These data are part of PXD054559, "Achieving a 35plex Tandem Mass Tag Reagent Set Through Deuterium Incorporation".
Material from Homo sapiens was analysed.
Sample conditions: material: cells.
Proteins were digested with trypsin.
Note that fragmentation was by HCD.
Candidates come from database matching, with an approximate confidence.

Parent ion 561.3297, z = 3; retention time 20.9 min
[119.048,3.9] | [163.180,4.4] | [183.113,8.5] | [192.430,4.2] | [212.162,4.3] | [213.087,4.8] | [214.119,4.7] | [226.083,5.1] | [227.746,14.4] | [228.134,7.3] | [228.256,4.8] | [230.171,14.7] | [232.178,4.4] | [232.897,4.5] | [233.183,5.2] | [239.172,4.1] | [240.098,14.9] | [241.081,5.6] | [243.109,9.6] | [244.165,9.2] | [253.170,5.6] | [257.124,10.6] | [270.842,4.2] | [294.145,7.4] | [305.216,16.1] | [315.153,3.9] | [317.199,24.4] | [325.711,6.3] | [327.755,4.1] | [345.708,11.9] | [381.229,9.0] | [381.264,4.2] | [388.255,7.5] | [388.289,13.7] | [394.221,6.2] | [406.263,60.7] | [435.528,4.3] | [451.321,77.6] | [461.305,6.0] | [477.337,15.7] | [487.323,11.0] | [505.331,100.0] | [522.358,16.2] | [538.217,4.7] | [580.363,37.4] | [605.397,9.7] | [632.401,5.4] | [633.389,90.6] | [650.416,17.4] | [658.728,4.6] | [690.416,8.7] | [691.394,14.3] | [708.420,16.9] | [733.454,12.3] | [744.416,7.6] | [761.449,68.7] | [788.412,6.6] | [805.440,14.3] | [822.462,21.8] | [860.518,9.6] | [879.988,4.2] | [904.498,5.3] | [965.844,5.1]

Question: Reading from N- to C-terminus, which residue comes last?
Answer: The residue is lysine (K).

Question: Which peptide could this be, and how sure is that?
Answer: [TMTpro]-TVQQVNQEK[TMTpro] (prob. 99%)

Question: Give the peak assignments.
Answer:
214.119,int VN
228.134,int VQ
243.109,int NQ
257.124,int QQ
305.216,tag ion
345.708,y3-H2O++
406.263,b1+
451.321,y1+
477.337,a2+
487.323,b2-H2O+
505.331,b2+
580.363,y2+
605.397,a3+
633.389,b3+
690.416,y3-H2O+
691.394,y3-NH3+
708.420,y3+
733.454,a4+
744.416,b4-NH3+
761.449,b4+
805.440,y4-NH3+
822.462,y4+
860.518,b5+

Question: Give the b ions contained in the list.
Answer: b1, b2, b3, b4 and b5.